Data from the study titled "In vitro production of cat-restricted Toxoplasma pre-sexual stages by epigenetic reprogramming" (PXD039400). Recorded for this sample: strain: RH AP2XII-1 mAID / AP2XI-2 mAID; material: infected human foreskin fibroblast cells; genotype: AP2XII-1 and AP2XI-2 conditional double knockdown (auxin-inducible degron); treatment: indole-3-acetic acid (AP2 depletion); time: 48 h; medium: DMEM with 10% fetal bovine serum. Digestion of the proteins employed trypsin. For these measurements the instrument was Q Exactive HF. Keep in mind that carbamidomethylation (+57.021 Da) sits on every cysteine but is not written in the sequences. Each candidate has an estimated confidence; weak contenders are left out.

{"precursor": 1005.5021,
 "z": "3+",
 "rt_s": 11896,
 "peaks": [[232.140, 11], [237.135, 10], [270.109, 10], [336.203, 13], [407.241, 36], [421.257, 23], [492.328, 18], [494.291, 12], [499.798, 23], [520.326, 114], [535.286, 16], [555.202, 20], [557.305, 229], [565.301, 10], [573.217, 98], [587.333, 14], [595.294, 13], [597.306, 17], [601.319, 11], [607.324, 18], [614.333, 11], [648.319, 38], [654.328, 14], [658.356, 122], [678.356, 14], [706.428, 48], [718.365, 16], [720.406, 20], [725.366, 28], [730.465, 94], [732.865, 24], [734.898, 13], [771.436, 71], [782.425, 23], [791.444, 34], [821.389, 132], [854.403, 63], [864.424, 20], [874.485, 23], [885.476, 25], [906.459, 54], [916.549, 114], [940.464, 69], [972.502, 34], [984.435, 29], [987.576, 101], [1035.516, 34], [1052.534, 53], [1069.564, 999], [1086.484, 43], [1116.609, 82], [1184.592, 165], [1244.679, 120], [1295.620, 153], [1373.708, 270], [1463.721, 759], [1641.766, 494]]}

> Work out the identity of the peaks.
ion	m/z
y2	232.140
b2	237.135
int PGD	270.109
b3	336.203
b4	407.241
int HVAL	421.257
a5	492.328
b9(2+)	494.291
b5	520.326
y10(2+)	535.286
y5	557.305
int PGDSTD	573.217
b11(2+)	587.333
int PLWAE	597.306
int PLWAEG	654.328
y6	658.356
b13-H2O(2+)	678.356
b7	730.465
y7	771.436
y16(2+)	821.389
y8	885.476
b8	916.549
y9	972.502
b9	987.576
y10-NH3	1052.534
y10	1069.564
b10	1116.609
y11	1184.592
b12	1244.679
y25-H2O(2+)	1295.620
b13	1373.708
y16	1641.766

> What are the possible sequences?
VHVALPLWAEGAEPGDSTDPSNLTPVEGR
Probability: 99%

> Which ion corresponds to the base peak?
At m/z 1069.564 the ion is y10, which denotes the last 10 residues (PSNLTPVEGR), charge 1+.

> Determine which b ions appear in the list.
b2, b3, b4, b5, b7, b8, b9, b10, b11, b12 and b13.